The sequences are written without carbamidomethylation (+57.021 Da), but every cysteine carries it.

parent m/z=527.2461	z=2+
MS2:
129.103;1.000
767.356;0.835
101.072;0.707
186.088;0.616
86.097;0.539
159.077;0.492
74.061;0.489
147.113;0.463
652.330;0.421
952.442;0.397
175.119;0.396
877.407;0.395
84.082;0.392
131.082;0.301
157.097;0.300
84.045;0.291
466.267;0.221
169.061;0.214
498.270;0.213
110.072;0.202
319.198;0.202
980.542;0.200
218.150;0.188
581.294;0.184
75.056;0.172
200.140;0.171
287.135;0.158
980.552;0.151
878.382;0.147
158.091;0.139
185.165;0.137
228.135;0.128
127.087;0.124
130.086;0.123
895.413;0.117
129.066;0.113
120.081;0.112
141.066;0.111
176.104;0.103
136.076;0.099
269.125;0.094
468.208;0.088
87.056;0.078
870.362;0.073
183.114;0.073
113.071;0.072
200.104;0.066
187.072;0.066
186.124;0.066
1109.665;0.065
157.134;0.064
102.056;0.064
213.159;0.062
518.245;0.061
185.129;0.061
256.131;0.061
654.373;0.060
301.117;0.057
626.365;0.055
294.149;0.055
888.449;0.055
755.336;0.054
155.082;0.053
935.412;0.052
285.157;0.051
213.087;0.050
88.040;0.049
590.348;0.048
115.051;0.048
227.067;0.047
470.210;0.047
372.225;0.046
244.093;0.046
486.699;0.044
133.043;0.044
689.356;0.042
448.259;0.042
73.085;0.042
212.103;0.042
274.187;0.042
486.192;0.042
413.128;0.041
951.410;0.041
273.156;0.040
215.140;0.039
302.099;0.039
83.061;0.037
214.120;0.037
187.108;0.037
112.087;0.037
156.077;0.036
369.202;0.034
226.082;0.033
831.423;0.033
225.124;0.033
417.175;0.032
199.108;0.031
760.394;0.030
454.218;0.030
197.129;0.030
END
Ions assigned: 147.113 = y1 | 218.150 = y2 | 319.198 = y3 | 466.267 = y4 | 581.294 = y5 | 652.330 = y6 | 767.356 = y7 | 895.413 = y8 | 952.442 = y9 | 159.077 = b2 | 287.135 = b3 | 129.103 = y1-H2O | 130.086 = y1-NH3 | 200.140 = y2-H2O | 448.259 = y4-H2O | 877.407 = y8-H2O | 878.382 = y8-NH3 | 935.412 = y9-NH3 | 468.208 = y9-NH3^2 | 141.066 = b2-H2O | 269.125 = b3-H2O | 74.061 = a1 | 131.082 = a2 | 518.245 = p-H2O^2 | 301.117 = GQD internal | 302.099 = DAD internal | 84.045 = Imm-Q-NH3 | 84.082 = Imm-K-NH3 | 88.040 = Imm-D | 101.072 = Imm-Q | 120.081 = Imm-F
Assignment: TGQDADFTAK
How sure: very strong
Other candidates: none close
Mods: none
Chemical formula: C44H68N12O18
Calculated monoisotopic mass: 1052.4775 Da
Error: +0.2 ppm
Intensity explained: 57%
Bond coverage: 9 of 9
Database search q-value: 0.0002
From protein: Sec-independent protein translocase protein TatA (tatA, A0A7H8UBJ3)
Protein positions: 53-62
Protein's organism: Enterobacter cloacae
Residues the ladder does not order: none

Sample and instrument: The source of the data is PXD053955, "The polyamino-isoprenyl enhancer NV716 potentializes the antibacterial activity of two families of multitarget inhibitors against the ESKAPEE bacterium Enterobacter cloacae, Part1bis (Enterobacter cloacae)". The sample material stems from Enterobacter cloacae. Experimental condition: strain: ATCC 23355; material: cell lysate; extract: streptavidin enrichment of click-labelled proteins. Proteolysis was carried out with trypsin. Measured on Q Exactive Plus. Processing: isotope clusters collapsed and converted to charge 1; other peaks left as measured.